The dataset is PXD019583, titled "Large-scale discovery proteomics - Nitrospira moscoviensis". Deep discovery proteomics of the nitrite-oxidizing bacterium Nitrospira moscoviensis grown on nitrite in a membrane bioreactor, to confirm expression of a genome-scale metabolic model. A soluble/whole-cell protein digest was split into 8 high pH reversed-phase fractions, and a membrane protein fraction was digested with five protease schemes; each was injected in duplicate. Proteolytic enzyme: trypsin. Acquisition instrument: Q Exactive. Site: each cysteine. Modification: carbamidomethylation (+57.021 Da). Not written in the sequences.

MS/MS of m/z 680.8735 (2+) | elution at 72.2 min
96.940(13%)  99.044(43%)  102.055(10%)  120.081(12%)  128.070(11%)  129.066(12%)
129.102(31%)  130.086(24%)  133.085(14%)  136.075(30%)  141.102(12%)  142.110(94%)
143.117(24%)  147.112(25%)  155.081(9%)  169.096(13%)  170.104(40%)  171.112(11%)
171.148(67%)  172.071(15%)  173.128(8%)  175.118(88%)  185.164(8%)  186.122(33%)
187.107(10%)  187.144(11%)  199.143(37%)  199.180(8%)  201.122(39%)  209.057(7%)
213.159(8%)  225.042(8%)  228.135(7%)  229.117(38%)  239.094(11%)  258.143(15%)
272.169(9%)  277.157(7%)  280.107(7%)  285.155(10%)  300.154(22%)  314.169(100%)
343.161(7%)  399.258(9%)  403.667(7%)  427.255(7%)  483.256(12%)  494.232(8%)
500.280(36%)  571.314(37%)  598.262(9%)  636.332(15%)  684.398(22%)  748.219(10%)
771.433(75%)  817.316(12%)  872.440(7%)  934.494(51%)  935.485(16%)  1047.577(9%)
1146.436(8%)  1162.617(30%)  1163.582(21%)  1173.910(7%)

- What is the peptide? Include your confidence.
  1. VVDLYSIAPIDR (firm, 99%)

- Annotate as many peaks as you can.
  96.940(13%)[?]  99.044(43%)[?]  102.055(10%)[?]  120.081(12%)[?]  128.070(11%)[?]  129.066(12%)[?]
129.102(31%)[?]  130.086(24%)[?]  133.085(14%)[?]  136.075(30%)[imm. Y]  141.102(12%)[int. AP-CO]  142.110(94%)[?]
143.117(24%)[?]  147.112(25%)[?]  155.081(9%)[?]  169.096(13%)[int. AP]  170.104(40%)[?]  171.112(11%)[?]
171.148(67%)[a2+]  172.071(15%)[?]  173.128(8%)[int. SI-CO]  175.118(88%)[y1+]  185.164(8%)[?]  186.122(33%)[?]
187.107(10%)[?]  187.144(11%)[?]  199.143(37%)[b2+]  199.180(8%)[?]  201.122(39%)[int. SI]  209.057(7%)[?]
213.159(8%)[?]  225.042(8%)[?]  228.135(7%)[?]  229.117(38%)[int. DL]  239.094(11%)[?]  258.143(15%)[?]
272.169(9%)[?]  277.157(7%)[?]  280.107(7%)[?]  285.155(10%)[?]  300.154(22%)[?]  314.169(100%)[b3+]
343.161(7%)[?]  399.258(9%)[a4+]  403.667(7%)[?]  427.255(7%)[b4+]  483.256(12%)[y4-NH3+]  494.232(8%)[?]
500.280(36%)[y4+]  571.314(37%)[y5+]  598.262(9%)[?]  636.332(15%)[?]  684.398(22%)[y6+]  748.219(10%)[?]
771.433(75%)[y7+]  817.316(12%)[?]  872.440(7%)[?]  934.494(51%)[y8+]  935.485(16%)[?]  1047.577(9%)[y9+]
1146.436(8%)[?]  1162.617(30%)[y10+]  1163.582(21%)[?]  1173.910(7%)[?]

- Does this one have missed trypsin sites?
  None present.

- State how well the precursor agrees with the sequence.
  A theoretical m/z of 680.8772 puts the error at -5.4 ppm.

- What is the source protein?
  Transketolase (Tktl, A0A0K2GG43), residues 532 to 543.